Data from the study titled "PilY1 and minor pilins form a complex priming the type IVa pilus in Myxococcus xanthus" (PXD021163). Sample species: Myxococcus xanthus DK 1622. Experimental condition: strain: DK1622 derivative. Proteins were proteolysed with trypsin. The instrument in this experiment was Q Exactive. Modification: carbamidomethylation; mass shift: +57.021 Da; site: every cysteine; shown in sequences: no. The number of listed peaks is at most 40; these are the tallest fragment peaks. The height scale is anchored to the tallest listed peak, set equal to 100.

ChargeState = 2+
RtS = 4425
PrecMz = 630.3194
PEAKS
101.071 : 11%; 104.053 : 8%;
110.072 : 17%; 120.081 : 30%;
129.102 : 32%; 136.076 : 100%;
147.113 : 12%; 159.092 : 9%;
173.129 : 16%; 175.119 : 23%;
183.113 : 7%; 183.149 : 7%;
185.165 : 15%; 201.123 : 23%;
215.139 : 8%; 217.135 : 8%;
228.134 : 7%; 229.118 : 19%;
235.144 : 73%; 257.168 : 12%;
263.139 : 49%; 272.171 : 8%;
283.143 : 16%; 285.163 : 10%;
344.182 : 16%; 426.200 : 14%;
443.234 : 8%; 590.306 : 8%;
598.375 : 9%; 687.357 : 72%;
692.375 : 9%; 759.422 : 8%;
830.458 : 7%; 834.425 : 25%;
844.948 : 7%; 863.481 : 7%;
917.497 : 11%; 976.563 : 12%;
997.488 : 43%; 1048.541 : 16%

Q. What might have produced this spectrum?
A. YVYFPFGGGPR (prob. 0.90)

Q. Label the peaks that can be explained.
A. 120.08 immonium F, 136.08 immonium Y, 175.12 y(1), 235.14 a(2), 263.14 b(2), 272.17 y(2), 344.18 y(7)^2+, 426.20 b(3), 443.23 y(5), 590.31 y(6), 687.36 y(7), 834.43 y(8), 997.49 y(9)

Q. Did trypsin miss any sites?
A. No.

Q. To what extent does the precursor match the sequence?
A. The calculated m/z comes out at 630.3140, for an error of +8.5 ppm.

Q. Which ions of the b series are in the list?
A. b2 and b3.